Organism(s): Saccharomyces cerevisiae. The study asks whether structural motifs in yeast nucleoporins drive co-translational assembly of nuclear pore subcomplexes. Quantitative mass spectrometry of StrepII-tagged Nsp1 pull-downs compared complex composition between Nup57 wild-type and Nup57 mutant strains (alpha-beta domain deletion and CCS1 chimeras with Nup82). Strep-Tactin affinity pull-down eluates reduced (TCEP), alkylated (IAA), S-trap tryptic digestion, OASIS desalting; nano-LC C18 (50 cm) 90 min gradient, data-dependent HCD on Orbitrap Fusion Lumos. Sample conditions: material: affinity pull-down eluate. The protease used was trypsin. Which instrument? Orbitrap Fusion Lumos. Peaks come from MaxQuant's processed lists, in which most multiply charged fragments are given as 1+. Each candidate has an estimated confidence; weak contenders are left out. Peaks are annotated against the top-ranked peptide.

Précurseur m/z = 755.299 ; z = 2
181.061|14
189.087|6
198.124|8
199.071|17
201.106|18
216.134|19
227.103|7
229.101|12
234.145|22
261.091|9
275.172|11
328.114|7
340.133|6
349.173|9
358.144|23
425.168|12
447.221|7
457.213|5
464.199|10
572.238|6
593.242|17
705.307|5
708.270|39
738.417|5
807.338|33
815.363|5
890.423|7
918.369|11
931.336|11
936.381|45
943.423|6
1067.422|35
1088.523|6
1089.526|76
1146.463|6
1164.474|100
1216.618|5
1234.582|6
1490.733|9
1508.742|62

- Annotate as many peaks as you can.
  189.09 = a2, 199.07 = b2-H2O, 201.11 = internal PM-CO, 216.13 = y2-H2O, 227.10 = internal EP, 229.10 = internal PM, 234.15 = y2, 261.09 = internal ME, 328.11 = b3-H2O, 340.13 = internal EPM-H2O, 349.17 = y3, 358.14 = internal EPM, 425.17 = b4-H2O, 457.21 = internal PMEV, 464.20 = y4, 572.24 = internal PMEVD, 593.24 = y5, 708.27 = y6, 807.34 = y7, 918.37 = y8-H2O, 936.38 = y8, 1067.42 = y9, 1146.46 = y10-H2O, 1164.47 = y10

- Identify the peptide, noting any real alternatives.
  * ESEPMEVDEDDSK (near certain, 99%)

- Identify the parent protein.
  Heat shock protein STI1 (STI1, P15705), residues 247 to 259.

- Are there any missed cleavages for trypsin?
  No missed cleavages.

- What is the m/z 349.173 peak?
  Ion y3 is the peak at m/z 349.173: the last 3 residues (DSK), charge 1+.